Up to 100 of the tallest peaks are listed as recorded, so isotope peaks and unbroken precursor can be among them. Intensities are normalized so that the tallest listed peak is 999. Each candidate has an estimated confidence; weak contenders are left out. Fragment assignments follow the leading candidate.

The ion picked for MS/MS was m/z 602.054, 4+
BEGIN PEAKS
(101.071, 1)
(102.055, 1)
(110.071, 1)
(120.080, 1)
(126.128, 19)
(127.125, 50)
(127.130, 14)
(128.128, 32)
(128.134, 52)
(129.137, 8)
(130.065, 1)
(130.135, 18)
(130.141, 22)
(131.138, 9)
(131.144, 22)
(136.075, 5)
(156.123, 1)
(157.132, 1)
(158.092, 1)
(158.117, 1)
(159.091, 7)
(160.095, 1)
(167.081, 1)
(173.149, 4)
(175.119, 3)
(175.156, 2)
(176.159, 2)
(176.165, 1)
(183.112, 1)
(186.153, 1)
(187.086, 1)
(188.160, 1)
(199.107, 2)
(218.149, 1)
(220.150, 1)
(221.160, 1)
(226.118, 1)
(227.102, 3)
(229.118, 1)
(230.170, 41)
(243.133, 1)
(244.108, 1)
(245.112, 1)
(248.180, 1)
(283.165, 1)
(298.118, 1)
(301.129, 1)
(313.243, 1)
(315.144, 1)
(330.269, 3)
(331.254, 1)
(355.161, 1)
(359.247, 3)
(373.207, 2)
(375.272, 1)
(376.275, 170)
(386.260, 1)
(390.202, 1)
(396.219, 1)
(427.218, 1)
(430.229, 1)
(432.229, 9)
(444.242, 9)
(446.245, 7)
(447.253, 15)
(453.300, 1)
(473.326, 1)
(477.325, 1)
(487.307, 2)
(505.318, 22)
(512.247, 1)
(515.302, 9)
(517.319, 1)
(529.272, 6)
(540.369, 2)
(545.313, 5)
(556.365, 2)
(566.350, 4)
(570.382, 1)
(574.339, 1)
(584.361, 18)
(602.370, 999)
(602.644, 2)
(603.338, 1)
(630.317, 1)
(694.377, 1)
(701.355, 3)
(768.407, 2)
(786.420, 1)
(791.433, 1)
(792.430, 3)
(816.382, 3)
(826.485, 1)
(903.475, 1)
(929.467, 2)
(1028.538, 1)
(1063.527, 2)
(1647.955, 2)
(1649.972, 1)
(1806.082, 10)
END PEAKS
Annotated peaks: 175.119: y1 | 529.272: y4 | 630.317: y5 | 701.355: y6 | 816.382: y7 | 929.467: y8 | 1028.538: y9 | 432.229: b2 | 545.313: b3 | 786.420: b6 | 1063.527: b9 | 158.092: y1-NH3 | 512.247: y4-NH3 | 768.407: b6-H2O | 517.319: a3 | 101.071: Imm-Q | 102.055: Imm-E | 136.075: Imm-Y | 159.091: Imm-W | 230.170: cleaved tag | 126.128: reporter | 127.125: reporter | 127.130: reporter | 128.128: reporter | 128.134: reporter | 129.137: reporter | 130.135: reporter | 130.141: reporter | 131.138: reporter | 131.144: reporter | 160.095: Imm-W isotope
Possible identities:
  [+229.1629]-SDLGPSYGGWQVLDATPQER, probability 90%
Mods: a TMT 6/10/11-plex tag on the N-terminus; Theoretical neutral mass: 2404.1862 Da; Share of listed intensity explained: 20%; Bond coverage: 11 of 19; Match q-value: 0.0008; Protein's organism: Homo sapiens; Order taken from the database: S1-D2, G4-S6, Y7-G9, W10-Q11, P17-E19

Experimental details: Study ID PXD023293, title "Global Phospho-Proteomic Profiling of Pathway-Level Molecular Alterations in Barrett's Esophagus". Sample from Homo sapiens. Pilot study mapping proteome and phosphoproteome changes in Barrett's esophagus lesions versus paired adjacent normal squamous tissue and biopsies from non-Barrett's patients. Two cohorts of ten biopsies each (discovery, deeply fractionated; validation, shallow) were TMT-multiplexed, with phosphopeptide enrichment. Experimental condition: material: esophageal biopsy; multiplexed: Barrett's esophagus, paired adjacent normal and non-Barrett's control biopsies. The peptides come from proteins digested with trypsin. MS used: Q Exactive HF-X. Fragments with a clear isotope pattern were recalculated as singly charged ions.